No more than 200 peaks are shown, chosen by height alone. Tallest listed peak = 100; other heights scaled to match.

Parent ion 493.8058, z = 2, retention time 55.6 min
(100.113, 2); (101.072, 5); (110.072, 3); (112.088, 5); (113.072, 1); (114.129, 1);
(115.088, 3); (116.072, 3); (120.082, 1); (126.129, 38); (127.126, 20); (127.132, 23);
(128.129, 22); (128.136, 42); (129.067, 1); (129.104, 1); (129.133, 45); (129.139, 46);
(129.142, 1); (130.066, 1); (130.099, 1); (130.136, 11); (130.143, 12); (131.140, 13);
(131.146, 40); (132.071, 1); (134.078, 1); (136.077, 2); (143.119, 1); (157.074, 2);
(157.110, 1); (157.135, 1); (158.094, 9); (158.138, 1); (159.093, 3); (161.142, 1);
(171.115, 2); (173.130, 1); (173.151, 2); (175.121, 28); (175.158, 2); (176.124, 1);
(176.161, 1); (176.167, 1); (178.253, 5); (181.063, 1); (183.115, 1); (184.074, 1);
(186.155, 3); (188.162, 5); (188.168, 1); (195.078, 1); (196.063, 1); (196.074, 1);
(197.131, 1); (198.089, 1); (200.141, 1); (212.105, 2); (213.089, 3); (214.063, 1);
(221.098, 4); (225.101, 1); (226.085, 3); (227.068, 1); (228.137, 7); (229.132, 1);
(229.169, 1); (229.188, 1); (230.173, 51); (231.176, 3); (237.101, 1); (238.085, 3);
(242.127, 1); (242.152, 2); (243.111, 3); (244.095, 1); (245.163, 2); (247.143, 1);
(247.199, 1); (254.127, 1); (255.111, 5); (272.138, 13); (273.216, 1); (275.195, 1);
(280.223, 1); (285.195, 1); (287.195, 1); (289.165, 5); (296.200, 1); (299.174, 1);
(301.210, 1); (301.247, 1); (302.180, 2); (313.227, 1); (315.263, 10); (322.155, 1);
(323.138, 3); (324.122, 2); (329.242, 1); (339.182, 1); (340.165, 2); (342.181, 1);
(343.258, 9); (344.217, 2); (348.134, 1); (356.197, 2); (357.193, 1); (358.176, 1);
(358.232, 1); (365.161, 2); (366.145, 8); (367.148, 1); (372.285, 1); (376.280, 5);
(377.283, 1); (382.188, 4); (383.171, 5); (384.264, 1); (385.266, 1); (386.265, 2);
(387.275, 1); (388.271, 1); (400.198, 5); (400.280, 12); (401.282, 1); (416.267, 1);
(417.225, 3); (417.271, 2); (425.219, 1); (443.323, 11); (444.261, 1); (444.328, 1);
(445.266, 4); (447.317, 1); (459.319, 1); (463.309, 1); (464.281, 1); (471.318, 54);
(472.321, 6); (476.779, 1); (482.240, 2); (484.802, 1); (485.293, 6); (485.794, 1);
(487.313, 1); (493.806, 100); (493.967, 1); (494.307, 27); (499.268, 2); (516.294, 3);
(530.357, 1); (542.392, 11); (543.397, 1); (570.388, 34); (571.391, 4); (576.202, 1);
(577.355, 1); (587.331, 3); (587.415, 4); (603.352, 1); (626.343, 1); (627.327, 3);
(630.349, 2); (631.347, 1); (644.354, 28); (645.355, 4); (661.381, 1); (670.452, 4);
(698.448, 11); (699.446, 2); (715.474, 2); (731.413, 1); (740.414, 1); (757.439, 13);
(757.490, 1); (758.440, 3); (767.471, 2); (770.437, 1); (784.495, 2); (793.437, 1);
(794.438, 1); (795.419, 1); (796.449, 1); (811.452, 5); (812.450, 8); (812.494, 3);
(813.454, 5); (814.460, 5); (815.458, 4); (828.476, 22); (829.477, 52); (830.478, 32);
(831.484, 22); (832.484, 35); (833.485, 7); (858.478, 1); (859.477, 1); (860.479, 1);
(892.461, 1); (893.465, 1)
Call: (+229.16)-LGAVQNR, 0.99
Modified residues: a TMT 6/10/11-plex tag on the N-terminus
Formula: C39[13C]4H76N13[15N]O12
Matched intensity: 67%
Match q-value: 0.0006
From protein: Flagellin (Dhaf_4189, B8FTV4)
Residues: 316-322
Residues the ladder does not order: none
Assigned peaks:
precursor++	493.81
b3+	471.32
cleaved tag	230.17
reporter	129.14
reporter	129.13
reporter	128.14
reporter	131.15
reporter	126.13
b4+	570.39
y1+	175.12
y6+	644.35
precursor++ iso1	494.31
reporter	127.13
reporter	128.13
reporter	127.13
reporter	131.14
y2-NH3+	272.14
reporter	130.14
b2+	400.28
b5+	698.45
a3+	443.32
reporter	130.14
a4+	542.39
a1+	315.26
y1-NH3+	158.09
b1+	343.26
internal VQ	228.14
precursor-NH3++	485.29
b3+ iso1	472.32
Q immonium	101.07
y3-NH3+	400.20
y2+	289.17
R-NH3 immonium	112.09
b4+ iso1	571.39
y6+ iso1	645.36
a5+	670.45
y3+	417.23
y5+	587.33
y6-NH3+	627.33
cleaved tag iso1	231.18
y4+	516.29
internal QN	243.11
b6+	812.49
y4-NH3+	499.27
internal GAVQ	356.20
a6+	784.50
b5+ iso1	699.45
internal AV	171.12
precursor-H2O++	484.80
precursor-NH3++ iso1	485.79
internal AV-CO	143.12
y1-H2O+	157.11
a4+ iso1	543.40
internal GA	129.07
internal AVQ	299.17
a3+ iso1	444.33
b2+ iso1	401.28
internal VQ-CO	200.14
y1+ iso1	176.12
a2+	372.29
reporter	129.14
internal VQN	342.18

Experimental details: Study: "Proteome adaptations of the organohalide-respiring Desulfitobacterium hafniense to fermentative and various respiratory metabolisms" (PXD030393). The sample was sourced from Desulfitobacterium hafniense DCB-2. Conditions of this sample: strain: DCB-2; material: cells; extract: OFF-Gel peptide fraction; fraction: 12. Digested with trypsin. Fragmentation: HCD; instrument: Orbitrap Fusion Lumos.